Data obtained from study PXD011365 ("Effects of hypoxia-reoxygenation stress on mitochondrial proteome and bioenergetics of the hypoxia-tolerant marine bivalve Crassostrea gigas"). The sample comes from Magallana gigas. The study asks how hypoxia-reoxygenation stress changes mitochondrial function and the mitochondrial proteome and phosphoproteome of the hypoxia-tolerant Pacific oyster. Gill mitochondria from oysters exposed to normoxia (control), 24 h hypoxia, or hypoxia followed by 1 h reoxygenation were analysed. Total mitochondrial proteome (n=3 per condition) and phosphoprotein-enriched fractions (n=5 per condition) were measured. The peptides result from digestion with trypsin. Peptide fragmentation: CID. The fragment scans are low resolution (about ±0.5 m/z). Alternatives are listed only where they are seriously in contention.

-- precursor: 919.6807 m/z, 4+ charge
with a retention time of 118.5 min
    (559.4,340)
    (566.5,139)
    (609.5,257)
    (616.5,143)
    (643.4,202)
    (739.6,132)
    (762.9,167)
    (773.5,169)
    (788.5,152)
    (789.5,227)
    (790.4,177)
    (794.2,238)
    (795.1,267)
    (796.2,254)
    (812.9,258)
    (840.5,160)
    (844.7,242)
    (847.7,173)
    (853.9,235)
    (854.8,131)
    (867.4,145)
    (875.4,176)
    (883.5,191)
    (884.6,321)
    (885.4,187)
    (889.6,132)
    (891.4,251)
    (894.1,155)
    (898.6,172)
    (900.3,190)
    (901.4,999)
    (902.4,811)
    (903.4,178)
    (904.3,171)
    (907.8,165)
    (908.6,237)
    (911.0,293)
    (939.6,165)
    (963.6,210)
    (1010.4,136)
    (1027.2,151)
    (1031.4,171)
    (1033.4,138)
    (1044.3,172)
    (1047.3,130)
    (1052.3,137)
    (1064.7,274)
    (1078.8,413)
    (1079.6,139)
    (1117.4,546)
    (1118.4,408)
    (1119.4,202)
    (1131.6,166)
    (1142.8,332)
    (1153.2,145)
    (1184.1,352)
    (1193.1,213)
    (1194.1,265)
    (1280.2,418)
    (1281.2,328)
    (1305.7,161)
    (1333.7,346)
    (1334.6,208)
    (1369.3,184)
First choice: RPFGVGLLVAGYDDQGPHIYQTC(pam)PSANYYDC(cam)K, possible, 40%
Annotation:
- 1117.4: y9
- 559.4: y9^2+
- 1044.3: y17^2+
- 1333.7: y22^2+
- 1369.3: y23^2+
- 840.5: b8
- 939.6: b9
- 795.1: b15^2+
- 1078.8: b20^2+
- 1142.8: b21^2+
- 1193.1: b22^2+
- 1280.2: b23^2+
- 1184.1: b22-18^2+
- 1118.4: y9 isotope